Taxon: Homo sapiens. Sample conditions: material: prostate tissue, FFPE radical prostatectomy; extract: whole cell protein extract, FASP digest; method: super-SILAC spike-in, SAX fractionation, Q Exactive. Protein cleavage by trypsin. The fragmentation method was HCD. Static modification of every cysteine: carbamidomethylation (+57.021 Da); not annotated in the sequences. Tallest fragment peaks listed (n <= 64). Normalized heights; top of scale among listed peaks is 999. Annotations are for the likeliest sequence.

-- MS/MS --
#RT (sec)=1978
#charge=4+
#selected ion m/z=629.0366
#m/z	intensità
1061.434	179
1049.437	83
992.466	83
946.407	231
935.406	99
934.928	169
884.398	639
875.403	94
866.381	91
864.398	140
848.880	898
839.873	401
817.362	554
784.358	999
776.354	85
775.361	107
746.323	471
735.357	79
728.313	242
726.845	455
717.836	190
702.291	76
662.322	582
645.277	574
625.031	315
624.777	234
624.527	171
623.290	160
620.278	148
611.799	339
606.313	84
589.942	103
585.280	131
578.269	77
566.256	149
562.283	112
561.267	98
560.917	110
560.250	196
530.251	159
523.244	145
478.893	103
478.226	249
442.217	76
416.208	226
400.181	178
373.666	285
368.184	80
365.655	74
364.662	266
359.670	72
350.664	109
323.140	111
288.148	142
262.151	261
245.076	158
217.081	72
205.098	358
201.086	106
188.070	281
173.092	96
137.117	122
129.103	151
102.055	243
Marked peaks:
262.151,y2 +SR
478.226,y4 +SE
606.313,y5 +K
735.357,y6 +E
368.184,y6^2
864.398,y7 +E
561.267,y9^2 +EK
611.799,y10^2 +T
662.322,y11^2 +T
726.845,y12^2 +E
784.358,y13^2 +N(deam)
523.244,y13^3
848.880,y14^2 +E
566.256,y14^3
884.398,y15^2 +A
589.942,y15^3
934.928,y16^2 +T
288.148,b2 +RM
416.208,b3 +Q
530.251,b4 +N
645.277,b5 +D
323.140,b5^2
746.323,b6 +T
373.666,b6^2
817.362,b7 +A
946.407,b8 +E
1061.434,b9 +N(deam)
359.670,y6-NH3^2
717.836,y12-H2O^2
775.361,y13-H2O^2
839.873,y14-H2O^2
875.403,y15-H2O^2
728.313,b6-H2O
364.662,b6-H2O^2
400.181,b7-H2O^2
624.527,p-H2O^4
624.777,p-NH3^4
173.092,internal-TA
201.086,internal-AE
217.081,internal-DT
245.076,internal-EN(deam)
102.055,E immonium
625.031,p-NH3^4 13C
Sequence: RMQNDTAEN(deam)ETTEKEEKSESR
Probability correct: 99%
Chemical formula: C97H161N31O45S; Calculated monoisotopic mass: 2512.0984 Da; Error: +7.5 ppm; Matched intensity: 81%; From protein: Caldesmon (CALD1, Q05682); Precursor neutral mass: 2512.117 Da